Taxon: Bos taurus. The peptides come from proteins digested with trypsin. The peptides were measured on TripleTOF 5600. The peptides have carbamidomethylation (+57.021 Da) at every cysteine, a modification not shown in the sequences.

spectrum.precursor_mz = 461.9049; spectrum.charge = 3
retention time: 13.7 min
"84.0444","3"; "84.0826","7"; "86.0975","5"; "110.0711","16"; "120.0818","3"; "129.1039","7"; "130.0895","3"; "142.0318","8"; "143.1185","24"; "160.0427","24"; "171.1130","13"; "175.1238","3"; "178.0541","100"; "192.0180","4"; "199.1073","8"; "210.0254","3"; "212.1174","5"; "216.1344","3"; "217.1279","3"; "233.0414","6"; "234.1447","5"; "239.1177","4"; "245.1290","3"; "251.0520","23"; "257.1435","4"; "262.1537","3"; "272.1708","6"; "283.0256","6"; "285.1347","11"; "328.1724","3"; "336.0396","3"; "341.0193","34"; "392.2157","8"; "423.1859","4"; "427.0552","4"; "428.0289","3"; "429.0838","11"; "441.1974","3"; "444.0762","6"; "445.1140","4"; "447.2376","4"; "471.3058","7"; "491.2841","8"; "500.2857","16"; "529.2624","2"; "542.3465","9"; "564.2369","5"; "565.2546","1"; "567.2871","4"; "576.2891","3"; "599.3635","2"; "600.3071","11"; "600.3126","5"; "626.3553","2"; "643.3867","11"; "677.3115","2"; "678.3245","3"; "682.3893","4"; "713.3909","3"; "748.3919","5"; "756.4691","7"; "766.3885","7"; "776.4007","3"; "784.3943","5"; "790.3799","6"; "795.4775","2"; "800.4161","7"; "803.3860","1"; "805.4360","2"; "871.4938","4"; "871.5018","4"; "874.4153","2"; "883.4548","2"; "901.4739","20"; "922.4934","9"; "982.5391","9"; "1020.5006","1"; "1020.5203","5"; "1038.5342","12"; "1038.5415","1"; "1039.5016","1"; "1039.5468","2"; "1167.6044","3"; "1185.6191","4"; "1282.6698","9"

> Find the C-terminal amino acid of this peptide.
K (lysine).

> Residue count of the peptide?
Length: 13 residues.

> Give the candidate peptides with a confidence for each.
TPFHTSLHAGTSK
Conf.: almost certain

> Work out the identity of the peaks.
901.4739 y9 | 110.0711 H immonium | 171.1130 a2 | 1038.5342 y10 | 1282.6698 y12 | 199.1073 b2 | 392.2157 y4 | 129.1039 y1-18 | 766.3885 b7-18 | 800.4161 y8 | 86.0975 L/I immonium | 784.3943 b7 | 600.3126 y6 | 1020.5203 y10-18 | 234.1447 y2 | 1185.6191 y11 | 713.3909 y7 | 1167.6044 y11-18 | 216.1344 y2-18 | 120.0818 F immonium | 883.4548 y9-18 | 1039.5468 y10 M+1

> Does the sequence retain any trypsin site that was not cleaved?
None present.

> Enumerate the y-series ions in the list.
y2, y4, y6, y7, y8, y9, y10, y11 and y12.

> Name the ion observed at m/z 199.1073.
It is b2 at m/z 199.1073: the first 2 residues (TP), charge 1+.